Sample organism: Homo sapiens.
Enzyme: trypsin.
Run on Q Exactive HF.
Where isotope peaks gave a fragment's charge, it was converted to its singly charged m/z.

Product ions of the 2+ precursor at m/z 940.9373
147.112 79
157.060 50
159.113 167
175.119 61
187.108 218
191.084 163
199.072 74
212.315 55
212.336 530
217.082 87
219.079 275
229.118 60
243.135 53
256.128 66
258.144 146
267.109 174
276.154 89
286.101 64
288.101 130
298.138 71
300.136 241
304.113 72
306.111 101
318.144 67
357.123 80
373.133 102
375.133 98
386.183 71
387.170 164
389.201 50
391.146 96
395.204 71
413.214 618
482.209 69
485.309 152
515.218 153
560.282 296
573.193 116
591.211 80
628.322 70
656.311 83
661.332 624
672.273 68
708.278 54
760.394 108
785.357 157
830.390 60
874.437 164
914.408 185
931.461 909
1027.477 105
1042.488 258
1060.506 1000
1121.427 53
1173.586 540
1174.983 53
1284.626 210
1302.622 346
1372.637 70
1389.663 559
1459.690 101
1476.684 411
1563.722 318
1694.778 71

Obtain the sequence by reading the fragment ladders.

The neutral mass calculated from the precursor m/z 940.9373 and charge 2+ is 1879.860 Da.

y series | from C-terminus | start H2O + H+ (19.018):
y1 147.112: +128.094 = K
y2 276.154: +129.042 = E
y3 413.214: +137.060 = H
y4 560.282: +147.068 = F
y5 661.332: +101.050 = T
y6 760.394: +99.062 = V
y7 874.437: +114.043 = N
y8 931.461: +57.024 = G
y9 1060.506: +129.045 = E
y10 1173.586: +113.080 = L/I
y11 1302.622: +129.036 = E
y12 1389.663: +87.041 = S
y13 1476.684: +87.021 = S
y14 1563.722: +87.038 = S
y15 1694.778: +131.056 = M
From the last y ion to the intact peptide (MH+): 186.09 = a gap, perhaps W, or S + V

b ions read from the N-terminal end; the starting point is a proton (1.007):
b2 187.108: +186.101 = a gap, perhaps S + V
b3 318.144: +131.036 = M
b 708.278: +390.134 = an unresolved gap

That gives [186.101]MSSSELEGNVTFHEK; these steps do not settle the rest. Any L could be I.

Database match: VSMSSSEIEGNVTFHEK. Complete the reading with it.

VS accounts for the 186.101 gap (calc. 186.100).
Peptide mass: 1879.862 Da (calculated).

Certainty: 99%
Peaks accounted for: y1 147.112 | a2 159.113 | b2 187.108 | internal SM-CO 191.084 | internal SE-H2O 199.072 | internal SE 217.082 | internal SM 219.079 | internal EI 243.135 | y2-H2O 258.144 | internal HE 267.109 | y2 276.154 | internal SSE-H2O 286.101 | internal SMS-H2O 288.101 | b3-H2O 300.136 | internal SSE 304.113 | internal SMS 306.111 | b3 318.144 | internal TFH 386.183 | b4-H2O 387.170 | internal SSSE 391.146 | y3-H2O 395.204 | y3 413.214 | y4 560.282 | y5 661.332 | b7 708.278 | y6 760.394 | y7 874.437 | y8 931.461 | y9-H2O 1042.488 | y9 1060.506 | y10 1173.586 | y11-H2O 1284.626 | y11 1302.622 | y12-NH3 1372.637 | y12 1389.663 | y13-NH3 1459.690 | y13 1476.684 | y14 1563.722 | y15 1694.778